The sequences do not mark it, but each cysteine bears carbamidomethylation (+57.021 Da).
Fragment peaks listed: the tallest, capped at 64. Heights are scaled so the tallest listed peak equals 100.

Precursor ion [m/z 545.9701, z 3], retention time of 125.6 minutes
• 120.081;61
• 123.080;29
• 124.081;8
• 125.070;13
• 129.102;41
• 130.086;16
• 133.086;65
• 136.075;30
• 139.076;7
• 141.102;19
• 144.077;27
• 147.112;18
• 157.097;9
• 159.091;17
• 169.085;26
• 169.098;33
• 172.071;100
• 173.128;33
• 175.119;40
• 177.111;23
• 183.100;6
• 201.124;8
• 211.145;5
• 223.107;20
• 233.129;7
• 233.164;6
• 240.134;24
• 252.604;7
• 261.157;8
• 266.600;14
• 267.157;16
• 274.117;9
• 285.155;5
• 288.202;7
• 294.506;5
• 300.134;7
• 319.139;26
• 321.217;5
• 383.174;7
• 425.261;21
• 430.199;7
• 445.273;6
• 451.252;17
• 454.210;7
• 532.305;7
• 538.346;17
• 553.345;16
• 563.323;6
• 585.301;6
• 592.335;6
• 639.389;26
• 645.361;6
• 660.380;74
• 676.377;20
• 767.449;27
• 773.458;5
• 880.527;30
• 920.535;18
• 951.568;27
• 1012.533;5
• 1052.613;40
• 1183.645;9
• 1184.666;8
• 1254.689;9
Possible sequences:
1. [Carbamyl]-QLPAMTALQTLHLR [confident, 99%]
Elemental formula: C71H122N22O20S | Source protein: Protein flightless-1 homolog (FLII, Q13045) | Observed mass: 1634.888 Da | Order taken from the database: none
Annotated peaks: {"172.071": "b1", "175.119": "y1", "1052.613": "y9", "880.527": "y7", "951.568": "y8", "767.449": "y6", "144.077": "a1", "639.389": "y5", "425.261": "y3", "676.377": "y12 2+", "538.346": "y4", "451.252": "y12 3+", "1254.689": "y11", "1183.645": "y10", "288.202": "y2", "300.134": "int. PAM", "585.301": "int. PAMTAL", "592.335": "y10 2+", "285.155": "b2"}

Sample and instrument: Organism of origin: Homo sapiens. Experimental condition: run type: fraction series; strain: HEK293; material: cells; dose: 1 mg peptide; fraction: 06. The peptides result from digestion with trypsin. Fragmentation = HCD.